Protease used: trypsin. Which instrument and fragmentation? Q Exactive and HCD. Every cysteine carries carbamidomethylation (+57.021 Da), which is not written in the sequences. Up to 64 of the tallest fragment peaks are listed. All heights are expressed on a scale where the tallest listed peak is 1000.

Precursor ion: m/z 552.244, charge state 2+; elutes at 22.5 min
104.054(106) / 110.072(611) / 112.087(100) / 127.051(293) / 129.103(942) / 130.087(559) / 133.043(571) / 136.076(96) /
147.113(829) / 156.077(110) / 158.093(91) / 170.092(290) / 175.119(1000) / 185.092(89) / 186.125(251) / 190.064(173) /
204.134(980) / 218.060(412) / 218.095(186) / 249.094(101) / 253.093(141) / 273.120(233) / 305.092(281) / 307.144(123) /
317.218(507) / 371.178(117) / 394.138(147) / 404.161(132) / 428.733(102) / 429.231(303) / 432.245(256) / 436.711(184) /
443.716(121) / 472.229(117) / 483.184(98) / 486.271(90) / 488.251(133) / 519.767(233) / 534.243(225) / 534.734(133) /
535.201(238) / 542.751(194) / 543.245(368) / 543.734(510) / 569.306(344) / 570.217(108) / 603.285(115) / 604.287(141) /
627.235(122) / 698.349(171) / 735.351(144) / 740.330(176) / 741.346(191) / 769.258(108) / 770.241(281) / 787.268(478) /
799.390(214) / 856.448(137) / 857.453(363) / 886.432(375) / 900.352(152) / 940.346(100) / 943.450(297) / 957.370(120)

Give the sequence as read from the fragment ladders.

The precursor sits at m/z 552.244 with charge 2+, so the neutral mass is 1102.473 Da.

y series (read from the C-terminus; start 19.018, water plus a proton):
y1 147.113: +128.095 = K
y2 204.134: +57.021 = G
y3 317.218: +113.084 = L/I
y4 432.245: +115.027 = D
y5 569.306: +137.061 = H
y6 698.349: +129.043 = E
y7 799.390: +101.041 = T
y8 886.432: +87.042 = S
y9 943.450: +57.018 = G
Step from the final y ion to the whole peptide (MH+): 160.03 = C(+57.02)

b series | from N-terminus | start H+ (1.007):
b2 218.060: +217.053 = tentatively C(+57.02) + G, order unknown
b3 305.092: +87.032 = S
b? 787.268: +482.176 = an open gap
b? 900.352: +113.084 = L/I
b? 957.370: +57.018 = G
From the final b ion to the full peptide (MH+, water subtracted): 128.10 = K

For the matched peptide, CGSTEHDIGK, the calculated mass is 1102.471 Da. Note that the steps do not separate L from I.

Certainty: 0.99
Peak labels: 110.072 -> H immonium, 129.103 -> y1-H2O+, 130.087 -> y1-NH3+, 133.043 -> a1+, 147.113 -> y1+, 186.125 -> y2-H2O+, 190.064 -> a2+, 204.134 -> y2+, 218.060 -> b2+, 253.093 -> internal HD, 305.092 -> b3+, 317.218 -> y3+, 394.138 -> b7++, 432.245 -> y4+, 443.716 -> y8++, 472.229 -> y9++, 483.184 -> internal TEHD, 543.734 -> p-NH3++, 569.306 -> y5+, 698.349 -> y6+, 769.258 -> b7-H2O+, 787.268 -> b7+, 799.390 -> y7+, 886.432 -> y8+, 900.352 -> b8+, 943.450 -> y9+, 957.370 -> b9+